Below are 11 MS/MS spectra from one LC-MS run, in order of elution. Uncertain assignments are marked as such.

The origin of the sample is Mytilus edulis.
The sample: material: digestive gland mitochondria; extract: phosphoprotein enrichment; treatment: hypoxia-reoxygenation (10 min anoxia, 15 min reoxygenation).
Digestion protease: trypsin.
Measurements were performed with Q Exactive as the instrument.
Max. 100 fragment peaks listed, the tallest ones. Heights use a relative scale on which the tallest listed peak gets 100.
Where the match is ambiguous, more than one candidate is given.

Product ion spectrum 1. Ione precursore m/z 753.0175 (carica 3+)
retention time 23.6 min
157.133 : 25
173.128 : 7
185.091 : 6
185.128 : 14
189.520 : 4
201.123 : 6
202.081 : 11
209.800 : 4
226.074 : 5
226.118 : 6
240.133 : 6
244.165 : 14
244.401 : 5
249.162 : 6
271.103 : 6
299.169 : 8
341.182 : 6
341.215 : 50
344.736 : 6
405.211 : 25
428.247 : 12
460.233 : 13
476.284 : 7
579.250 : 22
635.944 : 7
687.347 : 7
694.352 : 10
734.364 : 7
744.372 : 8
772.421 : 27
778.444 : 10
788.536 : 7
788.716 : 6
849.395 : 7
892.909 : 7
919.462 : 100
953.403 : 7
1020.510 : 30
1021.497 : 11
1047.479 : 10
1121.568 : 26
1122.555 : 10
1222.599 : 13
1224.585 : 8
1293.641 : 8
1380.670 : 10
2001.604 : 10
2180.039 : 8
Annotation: y2 +PK = 244.165, y3 +P = 341.215, y4 +S = 428.247, y6 +HE = 694.352, y8 +PQ = 919.462, y8^2 = 460.233, y9 +T = 1020.510, y10 +T = 1121.568, y11 +T = 1222.599, y12 +A = 1293.641, y13 +S = 1380.670, y14^2 +S = 734.364, b2 +LA = 185.128, b3 +N = 299.169, a2 = 157.133, int SP = 185.091, int NS = 202.081, int PQ = 226.118, int PQHES = 579.250
Ranked matches: {"LANSSSNDSSATTTPQHESPPK selected as M+1": "fair", "LANSSSN[Deamidated]DSSATTTPQHESPPK": "speculative"}
Either deamidation, or the instrument picked a heavier isotope.
Protein match: non-specific protein-tyrosine kinase (MEDL_1664, A0A8S3PQR1); Species: Mytilus edulis

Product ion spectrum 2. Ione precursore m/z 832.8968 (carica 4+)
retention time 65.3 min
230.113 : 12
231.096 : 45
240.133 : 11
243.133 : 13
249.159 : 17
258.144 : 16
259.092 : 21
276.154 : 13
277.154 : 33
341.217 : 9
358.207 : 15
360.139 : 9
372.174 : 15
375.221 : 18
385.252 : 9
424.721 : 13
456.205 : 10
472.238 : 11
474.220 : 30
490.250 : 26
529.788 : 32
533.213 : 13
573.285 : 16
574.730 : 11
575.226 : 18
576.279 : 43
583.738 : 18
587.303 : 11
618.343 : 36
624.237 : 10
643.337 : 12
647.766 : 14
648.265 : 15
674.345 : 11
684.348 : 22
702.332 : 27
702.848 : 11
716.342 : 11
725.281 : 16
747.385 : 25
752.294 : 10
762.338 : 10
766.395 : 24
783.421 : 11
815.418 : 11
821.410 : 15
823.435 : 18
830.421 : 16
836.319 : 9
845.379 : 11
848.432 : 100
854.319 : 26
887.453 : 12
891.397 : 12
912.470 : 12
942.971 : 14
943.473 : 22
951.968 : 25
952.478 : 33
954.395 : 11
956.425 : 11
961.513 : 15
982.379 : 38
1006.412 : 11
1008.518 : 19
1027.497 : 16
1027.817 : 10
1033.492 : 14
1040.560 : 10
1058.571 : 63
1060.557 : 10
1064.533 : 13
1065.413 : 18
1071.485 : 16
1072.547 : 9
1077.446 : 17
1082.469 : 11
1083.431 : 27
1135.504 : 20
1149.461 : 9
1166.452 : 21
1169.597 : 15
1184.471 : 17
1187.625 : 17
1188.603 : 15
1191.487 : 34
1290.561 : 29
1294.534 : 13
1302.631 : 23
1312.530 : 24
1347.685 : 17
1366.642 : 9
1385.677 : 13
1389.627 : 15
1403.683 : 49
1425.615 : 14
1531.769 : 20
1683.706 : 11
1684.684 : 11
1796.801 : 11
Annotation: y2 +EK = 276.154, y3 +V = 375.221, y4 +D = 490.250, y5 +K = 618.343, y6 +E = 747.385, y7 +T = 848.432, y7^2 = 424.721, y8 +I = 961.513, y9 +P = 1058.571, y9^2 = 529.788, y10 +E = 1187.625, y11 +D = 1302.631, y12 +T = 1403.683, y13 +K = 1531.769, y13^2 = 766.395, y15^2 +EI = 887.453, y16^2 +E = 951.968, y17^2 +I = 1008.518, y18^2 +Q = 1072.547, b2 +TE = 231.096, b3 +E = 360.139, b6 +NNH = 725.281, b7 +E = 854.319, b8 +Q = 982.379, b9 +T = 1083.431, b10 +T = 1184.471, b11 +Q = 1312.530, b12 +I = 1425.615, b14 +EE = 1683.706, b15 +I = 1796.801, b19^2 = 1135.504, y2-18 = 258.144, y4-18 = 472.238, y7-18 = 830.421, y9-18 = 1040.560, y10-18 = 1169.597, y12-18 = 1385.677, y16-18^2 = 942.971, y16-17^2 = 943.473, b7-18 = 836.319, b9-18 = 1065.413, b9-18^2 = 533.213, b10-18 = 1166.452, b10-18^2 = 583.738, b11-18 = 1294.534, b11-18^2 = 647.766, b11-17^2 = 648.265, int QT = 230.113, int IE = 243.133, int EE = 259.092, int IEE = 372.174, int KTDE = 474.220, y16^2 isotope = 952.478
Ranked matches: {"TEENNHEQTTQIEEIKTDEPITEKDVEK selected as M+1": "firm"}
Mods: none; Bond coverage: 23 of 27; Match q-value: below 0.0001; Protein match: Uncharacterized protein (MEDL_41114, A0A8S3TCP7); Species: Mytilus edulis; Residues whose order the peaks leave open: T1-E2, N4-H6, E27-K28

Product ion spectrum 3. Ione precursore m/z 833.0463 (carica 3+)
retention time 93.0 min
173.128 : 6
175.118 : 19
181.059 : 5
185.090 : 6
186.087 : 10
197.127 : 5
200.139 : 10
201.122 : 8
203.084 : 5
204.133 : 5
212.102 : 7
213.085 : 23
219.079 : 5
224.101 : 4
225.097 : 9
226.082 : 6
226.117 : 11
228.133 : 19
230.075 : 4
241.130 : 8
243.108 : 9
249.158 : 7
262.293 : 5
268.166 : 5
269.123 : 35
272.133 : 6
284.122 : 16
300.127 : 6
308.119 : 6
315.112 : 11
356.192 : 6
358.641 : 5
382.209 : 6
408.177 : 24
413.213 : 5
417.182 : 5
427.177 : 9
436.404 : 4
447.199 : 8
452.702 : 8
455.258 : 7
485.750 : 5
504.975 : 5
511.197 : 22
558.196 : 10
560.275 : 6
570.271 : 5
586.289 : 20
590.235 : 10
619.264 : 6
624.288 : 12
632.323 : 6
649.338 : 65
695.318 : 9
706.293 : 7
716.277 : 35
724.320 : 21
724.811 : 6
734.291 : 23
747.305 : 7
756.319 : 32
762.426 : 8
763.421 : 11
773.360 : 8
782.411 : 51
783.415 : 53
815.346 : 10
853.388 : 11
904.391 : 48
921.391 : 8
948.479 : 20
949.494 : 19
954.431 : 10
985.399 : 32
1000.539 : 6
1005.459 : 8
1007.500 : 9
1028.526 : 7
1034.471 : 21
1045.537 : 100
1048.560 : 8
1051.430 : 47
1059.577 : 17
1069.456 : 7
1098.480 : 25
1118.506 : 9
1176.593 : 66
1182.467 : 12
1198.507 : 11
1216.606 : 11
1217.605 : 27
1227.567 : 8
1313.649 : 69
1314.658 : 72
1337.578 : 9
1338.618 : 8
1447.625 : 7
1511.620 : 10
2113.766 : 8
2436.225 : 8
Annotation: y1 +R = 175.118, y5 = 649.338, y6 +I = 762.426, y8 +DA = 948.479, y9 +P = 1045.537, y11 +GN = 1216.606, y12 +P = 1313.649, b2 +HS = 225.097, b4 +MA = 427.177, b5 +Y = 590.235, b7 +GS = 734.291, b8^2 +V = 417.182, b9 +A = 904.391, b9^2 = 452.702, b10 +M[Oxidation] = 1051.430, b11 +M = 1182.467, b7-18 = 716.277, b7-18^2 = 358.641, b8-18 = 815.346, b8-18^2 = 408.177, a7 = 706.293, int PGN = 269.123, int PDA = 284.122, y11 isotope = 1217.605, y12 isotope = 1314.658
Ranked matches: {"HSMAYGSVAM[Oxidation]MPGNPDAIAQQFR selected as M+2": "good"}
Mods: oxidation on M10; Bond coverage: 14 of 22; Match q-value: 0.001; Protein match: UspA domain-containing protein (MEDL_40570, A0A8S3TEA9); Species: Mytilus edulis; Residues whose order the peaks leave open: H1-S2, M3-A4, G6-S7, G13-N14, D16-A17, A19-F22

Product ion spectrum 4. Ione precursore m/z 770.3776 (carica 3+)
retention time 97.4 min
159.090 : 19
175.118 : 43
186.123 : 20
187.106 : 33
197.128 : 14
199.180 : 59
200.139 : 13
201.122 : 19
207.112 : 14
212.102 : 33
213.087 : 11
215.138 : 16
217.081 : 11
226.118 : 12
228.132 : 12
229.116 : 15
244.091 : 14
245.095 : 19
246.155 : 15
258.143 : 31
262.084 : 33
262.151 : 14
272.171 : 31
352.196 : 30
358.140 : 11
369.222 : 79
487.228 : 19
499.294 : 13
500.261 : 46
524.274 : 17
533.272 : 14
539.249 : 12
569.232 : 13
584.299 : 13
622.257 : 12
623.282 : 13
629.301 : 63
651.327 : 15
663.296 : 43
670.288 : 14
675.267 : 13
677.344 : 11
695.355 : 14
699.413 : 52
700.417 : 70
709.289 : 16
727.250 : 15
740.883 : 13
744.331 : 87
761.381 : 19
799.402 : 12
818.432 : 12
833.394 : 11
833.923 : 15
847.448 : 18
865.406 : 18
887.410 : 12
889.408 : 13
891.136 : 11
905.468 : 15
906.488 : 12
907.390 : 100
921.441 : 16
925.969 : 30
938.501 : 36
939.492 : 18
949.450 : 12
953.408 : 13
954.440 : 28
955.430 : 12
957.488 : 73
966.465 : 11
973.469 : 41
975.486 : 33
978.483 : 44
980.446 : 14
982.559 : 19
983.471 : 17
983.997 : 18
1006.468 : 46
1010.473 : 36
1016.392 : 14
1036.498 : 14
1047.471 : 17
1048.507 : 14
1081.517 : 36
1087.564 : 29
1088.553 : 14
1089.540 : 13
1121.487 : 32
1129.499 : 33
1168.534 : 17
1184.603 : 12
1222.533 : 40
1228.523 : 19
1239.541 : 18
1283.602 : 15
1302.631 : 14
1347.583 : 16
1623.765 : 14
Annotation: y1 +R = 175.118, y2 +P = 272.171, y3 +P = 369.222, y4 +M = 500.261, y5 +E = 629.301, y6 +D = 744.331, y7 +Y = 907.390, y8 +V = 1006.468, y9 +D = 1121.487, y10 +T = 1222.533, b8 = 938.501, b11^2 +FTD = 651.327, y3-17 = 352.196, int PEM = 358.140, int PNPEM = 569.232
Ranked matches: {"KKPNPEMLFTDVYDEMPPR selected as M+2": "good"}
Mods: none; Bond coverage: 11 of 18; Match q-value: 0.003; Protein match: 2-oxoisovalerate dehydrogenase subunit alpha (MEDL_18244, A0A8S3R720); Species: Mytilus edulis; Residues whose order the peaks leave open: K1-L8

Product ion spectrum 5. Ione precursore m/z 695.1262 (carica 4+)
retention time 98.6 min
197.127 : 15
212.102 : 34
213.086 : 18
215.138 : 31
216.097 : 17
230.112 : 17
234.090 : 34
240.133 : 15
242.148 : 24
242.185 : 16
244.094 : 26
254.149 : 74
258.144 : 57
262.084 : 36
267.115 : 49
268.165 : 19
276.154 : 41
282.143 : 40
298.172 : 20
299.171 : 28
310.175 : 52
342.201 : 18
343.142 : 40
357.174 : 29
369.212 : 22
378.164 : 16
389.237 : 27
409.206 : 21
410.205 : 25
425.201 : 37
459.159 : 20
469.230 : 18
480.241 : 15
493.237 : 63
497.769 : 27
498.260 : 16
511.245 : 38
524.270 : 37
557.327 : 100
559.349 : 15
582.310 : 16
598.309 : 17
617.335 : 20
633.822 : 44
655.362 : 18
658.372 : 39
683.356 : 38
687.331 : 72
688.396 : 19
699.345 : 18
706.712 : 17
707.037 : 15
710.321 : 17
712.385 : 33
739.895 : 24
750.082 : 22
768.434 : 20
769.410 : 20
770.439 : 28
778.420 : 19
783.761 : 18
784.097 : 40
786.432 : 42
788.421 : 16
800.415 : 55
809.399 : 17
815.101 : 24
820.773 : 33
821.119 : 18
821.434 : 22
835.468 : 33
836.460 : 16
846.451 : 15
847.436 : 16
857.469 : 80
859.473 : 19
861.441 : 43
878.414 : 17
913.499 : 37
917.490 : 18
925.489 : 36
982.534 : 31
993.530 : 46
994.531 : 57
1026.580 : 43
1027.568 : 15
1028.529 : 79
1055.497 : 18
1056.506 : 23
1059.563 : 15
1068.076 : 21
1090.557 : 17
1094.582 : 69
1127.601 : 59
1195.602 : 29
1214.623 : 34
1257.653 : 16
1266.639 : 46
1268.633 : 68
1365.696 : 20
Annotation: y2 +EK = 276.154, y3 +I = 389.237, y5 +PA = 557.327, y6 +T = 658.372, y7 +Q = 786.432, y8 +A = 857.469, y9 +H = 994.531, y9^2 = 497.769, y11 +SN = 1195.602, y11^2 = 598.309, y12 +A = 1266.639, y12^2 = 633.822, y13 +V = 1365.696, y13^2 = 683.356, y14^2 +L = 739.895, y16^2 +DQ = 861.441, y17^2 +K = 925.489, y17^3 = 617.335, y20^2 +TAL = 1068.076, y20^3 = 712.385, y21^3 +I = 750.082, y22^3 +T = 783.761, b20^3 = 707.037, y2-18 = 258.144, y7-17 = 769.410, y10-18 = 1090.557, y20-17^2 = 1059.563, b3-18 = 282.143, b4-18 = 410.205, b5-18 = 511.245, int GIQ = 299.171, int DQL = 357.174, y22^3 isotope = 784.097
Ranked matches: {"EGIQTITALKDQLVASNHAQTPAIEK selected as M+1": "firm"}
Mods: none; Bond coverage: 16 of 25; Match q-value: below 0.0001; Protein match: SPTA (MEDL_68699, A0A8S3VPR9); Species: Mytilus edulis; Residues whose order the peaks leave open: E1-Q4, T7-L9, D11-Q12, S16-N17, P22-A23, E25-K26

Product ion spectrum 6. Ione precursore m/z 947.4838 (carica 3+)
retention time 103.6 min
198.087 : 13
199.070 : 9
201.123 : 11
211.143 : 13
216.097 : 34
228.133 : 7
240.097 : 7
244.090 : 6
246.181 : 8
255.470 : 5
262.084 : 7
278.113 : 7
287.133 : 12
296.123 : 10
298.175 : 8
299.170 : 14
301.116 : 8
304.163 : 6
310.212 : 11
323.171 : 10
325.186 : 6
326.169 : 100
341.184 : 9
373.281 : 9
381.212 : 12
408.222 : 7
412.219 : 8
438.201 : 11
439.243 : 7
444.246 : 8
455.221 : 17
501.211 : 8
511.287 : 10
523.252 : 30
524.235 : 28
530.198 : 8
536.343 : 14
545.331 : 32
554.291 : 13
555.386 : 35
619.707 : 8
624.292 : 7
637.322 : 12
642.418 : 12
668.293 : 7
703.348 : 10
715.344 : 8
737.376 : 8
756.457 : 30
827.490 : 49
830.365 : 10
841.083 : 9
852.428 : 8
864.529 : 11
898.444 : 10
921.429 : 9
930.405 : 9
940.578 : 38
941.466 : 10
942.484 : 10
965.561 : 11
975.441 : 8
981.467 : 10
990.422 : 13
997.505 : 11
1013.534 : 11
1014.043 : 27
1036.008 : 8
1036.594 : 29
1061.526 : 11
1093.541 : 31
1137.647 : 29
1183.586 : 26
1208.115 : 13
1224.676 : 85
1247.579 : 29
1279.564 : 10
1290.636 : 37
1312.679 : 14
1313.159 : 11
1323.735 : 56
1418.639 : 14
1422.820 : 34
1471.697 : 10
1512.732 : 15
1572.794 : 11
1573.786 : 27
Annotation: y2 +VK = 246.181, y5 +PLV = 555.386, y6 +S = 642.418, y7 +N = 756.457, y8 +A = 827.490, y9 +L = 940.578, y14 = 1572.794, y18^2 = 1013.534, y19^2 +C[Carbamidomethyl] = 1093.541, y23^2 = 1312.679, b2 +QS = 216.097, b2-18 = 198.087, b2-17 = 199.070, b3-17 = 296.123, b4-18 = 408.222, b5-18 = 523.252, b5-17 = 524.235, b6-17 = 637.322, prec-17^3 = 941.466, int SPI = 298.175, int LAN = 299.170, int PLV = 310.212, int PID = 326.169, int NSPL = 412.219, int C[Carbamidomethyl]PDK = 501.211, int PDKITC[Carbamidomethyl] = 715.344, y18^2 isotope = 1014.043, y14 isotope = 1573.786
Ranked matches: {"QSPIDIC[Carbamidomethyl]PDKITC[Carbamidomethyl]DQQLANSPLVVK selected as M+1": "good"}
Mods: carbamidomethylation on C7 and carbamidomethylation on C13; Bond coverage: 10 of 24; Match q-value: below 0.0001; Protein match: Carbonic anhydrase (MEDL_57144, A0A8S3URW3); Species: Mytilus edulis; Residues whose order the peaks leave open: Q1-S2, P3-I6, P8-I11, T12-Q16, P21-V23, V24-K25

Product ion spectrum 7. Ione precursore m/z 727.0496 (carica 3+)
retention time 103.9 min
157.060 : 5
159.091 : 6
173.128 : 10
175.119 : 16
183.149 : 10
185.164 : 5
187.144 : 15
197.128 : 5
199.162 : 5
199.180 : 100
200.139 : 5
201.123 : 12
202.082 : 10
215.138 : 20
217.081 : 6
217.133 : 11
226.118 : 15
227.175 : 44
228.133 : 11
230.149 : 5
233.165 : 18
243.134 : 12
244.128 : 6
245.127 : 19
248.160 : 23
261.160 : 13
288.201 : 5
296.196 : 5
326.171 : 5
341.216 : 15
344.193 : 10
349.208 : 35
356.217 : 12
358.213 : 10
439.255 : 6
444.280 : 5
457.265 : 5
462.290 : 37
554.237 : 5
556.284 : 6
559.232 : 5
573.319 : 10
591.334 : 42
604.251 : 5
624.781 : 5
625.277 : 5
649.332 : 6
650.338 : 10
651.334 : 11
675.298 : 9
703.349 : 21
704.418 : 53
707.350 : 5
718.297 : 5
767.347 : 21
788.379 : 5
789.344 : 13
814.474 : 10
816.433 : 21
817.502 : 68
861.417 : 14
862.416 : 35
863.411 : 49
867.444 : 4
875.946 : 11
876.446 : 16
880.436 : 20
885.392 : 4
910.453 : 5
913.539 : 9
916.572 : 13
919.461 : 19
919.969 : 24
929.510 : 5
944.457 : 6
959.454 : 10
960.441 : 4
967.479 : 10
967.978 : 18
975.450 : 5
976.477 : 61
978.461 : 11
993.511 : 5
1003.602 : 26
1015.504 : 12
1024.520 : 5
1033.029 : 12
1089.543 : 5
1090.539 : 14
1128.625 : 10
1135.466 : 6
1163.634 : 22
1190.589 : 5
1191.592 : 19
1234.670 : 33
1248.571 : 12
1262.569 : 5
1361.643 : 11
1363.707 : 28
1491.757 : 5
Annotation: y2 +TK = 248.160, y3 +T = 349.208, y4 +L = 462.290, y5 +E = 591.334, y6 +L = 704.418, y7 +L = 817.502, y8 +V = 916.572, y9 +S = 1003.602, y10 +C[Carbamidomethyl] = 1163.634, y11 +A = 1234.670, y12 +E = 1363.707, y16^2 = 875.946, y17^2 +S = 919.461, y18^2 +N = 976.477, y19^2 +L = 1033.029, b2 +IL = 227.175, b3 +N = 341.216, b9 = 944.457, b10 +A = 1015.504, b12 +C[Carbamidomethyl]S = 1262.569, b13 +V = 1361.643, y2-18 = 230.149, y4-18 = 444.280, y5-18 = 573.319, y16-17^2 = 867.444, y17-18^2 = 910.453, y18-18^2 = 967.479, y18-17^2 = 967.978, y19-17^2 = 1024.520, a2 = 199.180, int LT-28 = 187.144, int LT-18 = 197.128, int LN-28 = 200.139, int NS = 202.082, int LT = 215.138, int LN = 228.133, int LE = 243.134, int DK = 244.128, int LLE = 356.217, int LELT = 457.265, y16^2 isotope = 876.446, y17^2 isotope = 919.969
Ranked matches: {"ILNSGSDKEAC[Carbamidomethyl]SVLLELTTK selected as M+1": "firm"}
Mods: carbamidomethylation on C11; Bond coverage: 15 of 19; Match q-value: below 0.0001; Protein match: Synembryn-A (MEDL_45768, A0A8S3TNJ0); Species: Mytilus edulis; Residues whose order the peaks leave open: G5-K8, T19-K20

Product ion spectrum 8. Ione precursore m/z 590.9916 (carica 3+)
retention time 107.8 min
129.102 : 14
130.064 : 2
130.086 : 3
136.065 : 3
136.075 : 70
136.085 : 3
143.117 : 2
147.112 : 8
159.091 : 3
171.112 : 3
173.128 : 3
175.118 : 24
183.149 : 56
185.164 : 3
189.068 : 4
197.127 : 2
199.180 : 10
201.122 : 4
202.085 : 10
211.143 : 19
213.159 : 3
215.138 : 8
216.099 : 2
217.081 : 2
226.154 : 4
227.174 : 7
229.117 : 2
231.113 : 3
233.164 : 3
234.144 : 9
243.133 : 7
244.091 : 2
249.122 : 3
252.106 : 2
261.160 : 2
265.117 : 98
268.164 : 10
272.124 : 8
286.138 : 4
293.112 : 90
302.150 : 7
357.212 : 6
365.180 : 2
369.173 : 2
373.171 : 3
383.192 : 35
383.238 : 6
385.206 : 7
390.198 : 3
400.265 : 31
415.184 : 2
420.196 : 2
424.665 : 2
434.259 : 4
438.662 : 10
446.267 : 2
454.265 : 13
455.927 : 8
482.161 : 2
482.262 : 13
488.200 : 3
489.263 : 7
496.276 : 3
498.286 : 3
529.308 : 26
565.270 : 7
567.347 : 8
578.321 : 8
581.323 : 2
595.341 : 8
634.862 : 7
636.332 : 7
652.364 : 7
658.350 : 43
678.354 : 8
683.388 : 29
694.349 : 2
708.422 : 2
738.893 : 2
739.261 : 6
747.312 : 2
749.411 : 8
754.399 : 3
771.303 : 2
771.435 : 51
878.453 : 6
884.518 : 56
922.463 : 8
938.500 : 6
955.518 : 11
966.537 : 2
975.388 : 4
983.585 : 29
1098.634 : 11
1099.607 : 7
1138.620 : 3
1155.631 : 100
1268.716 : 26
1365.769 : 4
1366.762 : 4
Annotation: none made
Ranked matches: no reliable match

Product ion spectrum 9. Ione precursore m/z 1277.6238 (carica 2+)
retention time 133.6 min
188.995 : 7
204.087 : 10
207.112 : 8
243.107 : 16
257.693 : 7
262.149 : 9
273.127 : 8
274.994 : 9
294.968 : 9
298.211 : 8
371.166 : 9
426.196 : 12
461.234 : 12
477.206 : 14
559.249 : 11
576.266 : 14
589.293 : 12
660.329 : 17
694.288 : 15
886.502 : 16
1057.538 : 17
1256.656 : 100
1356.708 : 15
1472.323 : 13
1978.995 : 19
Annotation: y4 = 461.234, y5 +Q = 589.293, y6 +A = 660.329, y8 +LL = 886.502, y11 +PSW = 1256.656, b4 = 477.206, b5-17 = 559.249, a2 = 207.112, int QN = 243.107, int LLA = 298.211
Ranked matches: {"SFQNVNSYEEVPSWLLAQAQDK selected as M+1": "good"}
Mods: none; Bond coverage: 6 of 21; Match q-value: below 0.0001; Residues whose order the peaks leave open: S1-N4, V5-V11, P12-W14, A19-K22

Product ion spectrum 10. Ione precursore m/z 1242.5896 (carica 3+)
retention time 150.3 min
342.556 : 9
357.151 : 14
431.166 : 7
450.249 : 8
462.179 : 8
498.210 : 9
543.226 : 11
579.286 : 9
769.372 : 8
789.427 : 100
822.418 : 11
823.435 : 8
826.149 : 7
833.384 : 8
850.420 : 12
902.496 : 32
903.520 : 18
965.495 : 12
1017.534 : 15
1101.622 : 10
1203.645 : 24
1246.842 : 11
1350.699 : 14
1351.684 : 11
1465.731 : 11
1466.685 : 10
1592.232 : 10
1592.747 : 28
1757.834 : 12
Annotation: y3 +FQR = 450.249, y4 +E = 579.286, y6 +PL = 789.427, y7 +I = 902.496, y8 +D = 1017.534, y10 +SV = 1203.645, y11 +F = 1350.699, y12 +D = 1465.731, b3 +QNN = 357.151, b4 +W = 543.226, b7 +PPL = 850.420, b7-17 = 833.384, int PGFC[Carbamidomethyl] = 462.179
Ranked matches: {"QNNWPPLPGFC[Carbamidomethyl]PVGPC[Carbamidomethyl]FYQDFSVDIPLEFQR selected as M+1": "fair", "QNNWPPLPGFC[Carbamidomethyl]PVGPC[Carbamidomethyl]FYQ[Deamidated]DFSVDIPLEFQR": "speculative"}
Either deamidation, or the instrument picked a heavier isotope.

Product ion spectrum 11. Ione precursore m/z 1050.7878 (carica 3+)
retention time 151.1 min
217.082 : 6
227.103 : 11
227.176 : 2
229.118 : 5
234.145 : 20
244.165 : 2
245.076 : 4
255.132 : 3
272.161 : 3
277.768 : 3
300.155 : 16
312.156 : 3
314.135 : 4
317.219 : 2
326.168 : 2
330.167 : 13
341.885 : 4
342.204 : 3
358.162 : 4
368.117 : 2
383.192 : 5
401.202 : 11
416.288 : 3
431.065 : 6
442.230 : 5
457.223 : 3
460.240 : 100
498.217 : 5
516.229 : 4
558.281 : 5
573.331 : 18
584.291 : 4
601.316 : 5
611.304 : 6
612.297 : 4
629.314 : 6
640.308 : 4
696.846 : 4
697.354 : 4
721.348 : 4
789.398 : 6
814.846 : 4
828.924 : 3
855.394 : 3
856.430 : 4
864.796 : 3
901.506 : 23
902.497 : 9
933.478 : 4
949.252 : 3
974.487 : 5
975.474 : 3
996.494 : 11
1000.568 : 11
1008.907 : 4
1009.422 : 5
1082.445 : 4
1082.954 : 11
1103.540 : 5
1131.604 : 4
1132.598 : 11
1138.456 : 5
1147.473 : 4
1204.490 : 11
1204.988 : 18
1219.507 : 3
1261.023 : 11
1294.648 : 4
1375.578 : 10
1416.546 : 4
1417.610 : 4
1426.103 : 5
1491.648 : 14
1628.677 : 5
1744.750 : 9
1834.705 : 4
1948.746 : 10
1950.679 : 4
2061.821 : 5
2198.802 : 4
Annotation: y2 +SK = 234.145, y4 +PE = 460.240, y5 +L = 573.331, y7 +SE = 789.398, y9 +GQ = 974.487, y10 +E = 1103.540, y14 = 1491.648, y15 +H = 1628.677, y15^2 = 814.846, y19^2 = 1008.907, y20^2 +F = 1082.445, y22^2 +DE = 1204.490, y23^2 +L = 1261.023, b3 +DAL = 300.155, b4 +T = 401.202, b5 +D = 516.229, b6 +L = 629.314, y4-18 = 442.230, y13-17 = 1417.610, y21-17^2 = 1138.456, b4-18 = 383.192, b5-18 = 498.217, b6-18 = 611.304, a3 = 272.161, a6 = 601.316, int TD = 217.082, int PE = 227.103, int LL = 227.176, int DL = 229.118, int DE = 245.076, int LTD-18 = 312.156, int PES = 314.135, int LTD = 330.167, int DLL = 342.204, int LDE = 358.162, int DDH = 368.117, y20^2 isotope = 1082.954, y22^2 isotope = 1204.988
Ranked matches: {"DALTDLLDEFGTDDHGESDEGQSELPESK selected as M+1": "firm"}
Mods: none; Bond coverage: 15 of 28; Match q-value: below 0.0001; Protein match: PURA (MEDL_38951, A0A8S3SWU9); Species: Mytilus edulis; Residues whose order the peaks leave open: D1-L3, D8-E9, G11-D14, G16-D19, G21-Q22, S23-E24, P26-E27, S28-K29